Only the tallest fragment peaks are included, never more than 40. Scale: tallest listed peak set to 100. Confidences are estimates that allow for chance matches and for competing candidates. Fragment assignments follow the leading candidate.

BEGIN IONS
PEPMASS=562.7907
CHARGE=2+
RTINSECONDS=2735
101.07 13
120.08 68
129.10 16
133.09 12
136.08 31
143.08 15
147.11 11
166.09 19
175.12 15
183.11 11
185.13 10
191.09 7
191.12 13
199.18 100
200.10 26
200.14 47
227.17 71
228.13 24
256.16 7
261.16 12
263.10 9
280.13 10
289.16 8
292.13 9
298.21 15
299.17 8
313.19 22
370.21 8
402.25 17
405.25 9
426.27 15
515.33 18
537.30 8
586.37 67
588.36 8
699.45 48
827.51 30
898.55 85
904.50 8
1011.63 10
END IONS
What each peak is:
- y1 +F, 166.09
- y2 +N, 280.13
- b2 +AA, 143.08
- b3 +L, 256.16
- b4 +N, 370.21
- y2-NH3, 263.10
- b6-NH3, 537.30
- Q immonium, 101.07
- F immonium, 120.08
- Y immonium, 136.08
Candidates, best first:
- AALNLAYQNF [80%]
Neutral mass: 1123.567 Da

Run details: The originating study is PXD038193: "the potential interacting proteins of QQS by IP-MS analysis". The sample under study is from Arabidopsis thaliana. Peptides were generated by digestion with trypsin. Mass spectrometer LTQ, fragmentation HCD.